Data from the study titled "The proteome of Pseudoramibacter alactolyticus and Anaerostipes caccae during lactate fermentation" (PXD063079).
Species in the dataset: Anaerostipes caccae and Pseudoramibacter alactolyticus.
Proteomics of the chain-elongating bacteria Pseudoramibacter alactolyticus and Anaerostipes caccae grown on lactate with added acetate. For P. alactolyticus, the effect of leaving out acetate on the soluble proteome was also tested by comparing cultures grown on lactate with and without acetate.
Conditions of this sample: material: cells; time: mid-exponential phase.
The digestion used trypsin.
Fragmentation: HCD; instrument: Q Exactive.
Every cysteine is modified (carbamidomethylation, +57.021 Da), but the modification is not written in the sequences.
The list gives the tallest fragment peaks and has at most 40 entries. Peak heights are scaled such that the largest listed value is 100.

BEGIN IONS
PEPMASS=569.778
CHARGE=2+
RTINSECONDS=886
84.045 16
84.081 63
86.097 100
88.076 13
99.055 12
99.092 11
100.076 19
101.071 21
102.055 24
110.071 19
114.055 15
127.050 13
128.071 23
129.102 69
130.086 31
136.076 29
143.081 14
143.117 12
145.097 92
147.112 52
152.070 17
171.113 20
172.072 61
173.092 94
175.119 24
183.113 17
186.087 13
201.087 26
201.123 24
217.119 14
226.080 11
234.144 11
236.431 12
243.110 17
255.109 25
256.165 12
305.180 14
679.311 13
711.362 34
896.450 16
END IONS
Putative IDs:
  GNAGQTAYAASK [99%]
Chemical formula: C47H75N15O18; Backbone bonds with an ion: 6 of 11; Protein: 3-oxoacyl-[acyl-carrier-protein] reductase (fabG, E6MHX2); Taxon: Pseudoramibacter alactolyticus; Precursor neutral mass: 1137.541 Da
Labelled peaks: y1-H2O at 129.102, imm(K-NH3) at 84.081, b2 at 172.072, y1 at 147.112, y7 at 711.362, y1-NH3 at 130.086, imm(Y) at 136.076, imm(Q) at 101.071, b3 at 243.110, imm(Q-NH3) at 84.045, y9 at 896.450, y2-NH3 at 217.119, y3 at 305.180, b3-NH3 at 226.080, y2 at 234.144